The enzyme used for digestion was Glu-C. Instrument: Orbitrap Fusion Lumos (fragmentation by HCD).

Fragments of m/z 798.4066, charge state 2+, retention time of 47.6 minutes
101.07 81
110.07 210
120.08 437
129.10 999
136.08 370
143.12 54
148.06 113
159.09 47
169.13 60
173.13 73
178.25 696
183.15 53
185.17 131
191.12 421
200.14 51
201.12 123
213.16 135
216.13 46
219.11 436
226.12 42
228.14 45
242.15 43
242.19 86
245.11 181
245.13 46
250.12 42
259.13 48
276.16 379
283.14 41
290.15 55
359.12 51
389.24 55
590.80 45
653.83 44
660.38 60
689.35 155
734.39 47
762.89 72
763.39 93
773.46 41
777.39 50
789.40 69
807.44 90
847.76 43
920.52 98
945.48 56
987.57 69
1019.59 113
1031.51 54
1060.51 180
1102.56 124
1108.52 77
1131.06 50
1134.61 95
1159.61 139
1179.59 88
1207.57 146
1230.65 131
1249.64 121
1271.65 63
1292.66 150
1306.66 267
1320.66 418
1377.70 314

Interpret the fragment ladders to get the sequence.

The precursor appears at m/z 798.4066 with charge 2+; its neutral mass is 1594.799 Da.

y-ion series, C-terminus onward, starting at 19.018 (water plus a proton):
y1 148.06: +129.04 = E
y2 276.16: +128.10 = K
y3 389.24: +113.08 = L/I
y(n) 807.44: +418.20 = an unresolved gap
y(n) 920.52: +113.08 = L/I
y(n) 1019.59: +99.07 = V
y(n) 1134.61: +115.02 = D
y(n) 1249.64: +115.03 = D
y(n) 1306.66: +57.02 = G
y(n) 1377.70: +71.04 = A
What remains between the final y ion and the whole peptide (MH+)? 218.11 = a gap that fits A + F (order open)

b series, read from the N-terminus, beginning at a proton (1.007):
b2 219.11: +218.10 = a gap that fits A + F (order open)
b3 290.15: +71.04 = A
b(n) 945.48: +655.33 = an unresolved gap
b(n) 1060.51: +115.03 = D
b(n) 1207.57: +147.06 = F
b(n) 1320.66: +113.09 = L/I
What remains between the final b ion and the whole peptide (MH+, less water)? 257.14 = a gap that fits A + W, or E + K, or R + T (order open)

Joining the ladders at b 945.48 and y 807.44: 156.11 = R

Together the steps give [218.10]AGDDVLRDFLKE, with each open stretch written as its mass. L is written for L/I.

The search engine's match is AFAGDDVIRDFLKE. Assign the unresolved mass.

218.10 Da is AF, whose residues add up to 218.106.
Peptide mass: 1594.799 Da (calculated).

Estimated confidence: very high
Matched peaks: 120.08 (imm F), 148.06 (y1), 185.17 (int(VI-CO)), 191.12 (a2), 213.16 (int(VI)), 219.11 (b2), 242.19 (int(LK)), 259.13 (y2-NH3), 276.16 (y2), 290.15 (b3), 359.12 (int(AGDD)), 389.24 (y3), 653.83 (y11++), 689.35 (y12++), 762.89 (y13++), 763.39 (y13++ isotope), 789.40 (prec-H2O++), 807.44 (y6), 920.52 (y7), 945.48 (b9), 1019.59 (y8), 1060.51 (b10), 1134.61 (y9), 1207.57 (b11), 1249.64 (y10), 1292.66 (a12), 1306.66 (y11), 1320.66 (b12), 1377.70 (y12)